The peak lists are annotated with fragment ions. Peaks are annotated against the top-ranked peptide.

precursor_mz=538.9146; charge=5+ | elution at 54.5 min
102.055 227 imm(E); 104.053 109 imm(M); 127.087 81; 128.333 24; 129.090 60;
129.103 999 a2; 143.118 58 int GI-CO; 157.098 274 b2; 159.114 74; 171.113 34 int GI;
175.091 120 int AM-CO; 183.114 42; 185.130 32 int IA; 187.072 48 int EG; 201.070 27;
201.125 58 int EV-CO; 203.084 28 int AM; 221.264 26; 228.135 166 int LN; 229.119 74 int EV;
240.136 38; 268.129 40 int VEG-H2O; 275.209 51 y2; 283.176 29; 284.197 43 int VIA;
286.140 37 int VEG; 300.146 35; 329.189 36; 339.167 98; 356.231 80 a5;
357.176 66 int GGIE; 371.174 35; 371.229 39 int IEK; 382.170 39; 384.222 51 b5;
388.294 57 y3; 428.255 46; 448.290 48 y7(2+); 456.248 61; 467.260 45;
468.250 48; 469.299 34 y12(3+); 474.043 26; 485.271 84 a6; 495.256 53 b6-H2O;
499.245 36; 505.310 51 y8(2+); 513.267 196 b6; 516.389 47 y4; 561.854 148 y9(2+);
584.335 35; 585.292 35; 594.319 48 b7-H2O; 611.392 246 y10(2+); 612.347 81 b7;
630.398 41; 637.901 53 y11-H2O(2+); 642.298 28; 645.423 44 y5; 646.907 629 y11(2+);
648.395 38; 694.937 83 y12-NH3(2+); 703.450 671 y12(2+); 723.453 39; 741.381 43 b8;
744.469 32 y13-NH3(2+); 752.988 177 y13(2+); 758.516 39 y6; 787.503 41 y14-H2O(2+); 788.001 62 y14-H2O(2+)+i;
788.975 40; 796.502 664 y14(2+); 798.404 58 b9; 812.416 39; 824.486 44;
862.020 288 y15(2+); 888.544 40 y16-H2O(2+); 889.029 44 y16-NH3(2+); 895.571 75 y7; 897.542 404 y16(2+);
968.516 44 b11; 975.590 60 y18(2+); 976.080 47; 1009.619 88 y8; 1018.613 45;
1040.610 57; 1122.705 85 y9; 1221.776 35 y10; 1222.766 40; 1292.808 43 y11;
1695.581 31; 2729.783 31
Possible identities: {"GVGGIEVEGVAMSVIAVLNHIEKLKK": "almost certain, 99%"}
Modifications: none; Chemical formula: C120H208N32O35S; Calculated mass: 2689.5201 Da; Precursor error: +6.1 ppm; Matched intensity: 83%; Bond coverage: 21 of 25; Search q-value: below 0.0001; Source protein: Phytoene dehydrogenase-like protein (MMP1648, Q6LWQ9); Position in protein: 371-396; Organism: Methanococcus maripaludis; Precursor neutral mass: 2689.537 Da; Stretches of unproven order: G1-V2, G3-I5

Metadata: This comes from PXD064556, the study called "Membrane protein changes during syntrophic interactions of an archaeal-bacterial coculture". The study's record names Nitratidesulfovibrio vulgaris str. Hildenborough and Methanococcus maripaludis S2. Sample conditions: treatment: monoculture; material: whole cells; medium: CCMA medium, anaerobic, 37 °C; time: stationary phase. Protease: trypsin. Note that the data were acquired on Orbitrap Exploris 480 with HCD fragmentation.